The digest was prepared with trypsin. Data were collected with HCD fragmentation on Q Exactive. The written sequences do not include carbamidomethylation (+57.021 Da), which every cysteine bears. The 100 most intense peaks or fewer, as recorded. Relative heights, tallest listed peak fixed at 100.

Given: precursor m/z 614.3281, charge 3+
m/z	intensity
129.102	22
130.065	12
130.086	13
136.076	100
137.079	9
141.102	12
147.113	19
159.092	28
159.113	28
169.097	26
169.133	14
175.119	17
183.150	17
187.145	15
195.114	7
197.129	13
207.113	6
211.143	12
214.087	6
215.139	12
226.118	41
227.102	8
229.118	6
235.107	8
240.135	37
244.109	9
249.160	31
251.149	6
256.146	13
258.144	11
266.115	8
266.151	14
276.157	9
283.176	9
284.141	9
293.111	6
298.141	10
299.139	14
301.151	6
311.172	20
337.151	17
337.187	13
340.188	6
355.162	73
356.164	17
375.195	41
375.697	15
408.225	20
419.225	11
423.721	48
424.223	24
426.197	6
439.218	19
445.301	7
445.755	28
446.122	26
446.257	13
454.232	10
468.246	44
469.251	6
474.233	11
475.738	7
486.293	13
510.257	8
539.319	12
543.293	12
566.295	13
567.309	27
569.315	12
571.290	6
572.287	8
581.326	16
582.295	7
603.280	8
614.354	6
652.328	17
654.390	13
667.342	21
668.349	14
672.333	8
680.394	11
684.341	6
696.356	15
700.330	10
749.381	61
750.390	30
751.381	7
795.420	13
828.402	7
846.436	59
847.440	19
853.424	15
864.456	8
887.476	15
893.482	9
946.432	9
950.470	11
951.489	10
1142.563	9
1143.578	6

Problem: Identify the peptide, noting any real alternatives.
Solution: VPQELIDSLPPAAAYEK (0.99)

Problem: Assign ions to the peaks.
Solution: 129.10: y1-18; 130.09: y1-17; 136.08: immonium Y; 137.08: immonium Y 13C; 147.11: y1; 169.13: a2; 197.13: b2; 240.14: internal PAA; 258.14: y2-18; 266.15: internal PPA; 276.16: y2; 311.17: internal PAAA; 337.15: internal PQE-18; 337.19: internal PPAA; 355.16: internal PQE; 356.16: internal PQE 13C; 375.20: y7^2; 375.70: y7^2 13C; 408.23: internal PPAAA; 423.72: y8^2; 424.22: y8^2 13C; 439.22: y3; 454.23: b4; 468.25: internal PQEL; 469.25: internal PQEL 13C; 474.23: internal PAAAY; 510.26: y4; 539.32: a5; 567.31: b5; 571.29: internal PPAAAY; 572.29: y11-18^2; 581.33: internal PQELI; 603.28: internal PAAAYE; 652.33: y6; 680.39: b6; 696.36: internal PQELID; 749.38: y7; 750.39: y7 13C; 795.42: b7; 846.44: y8; 847.44: y8 13C; 864.46: b8-18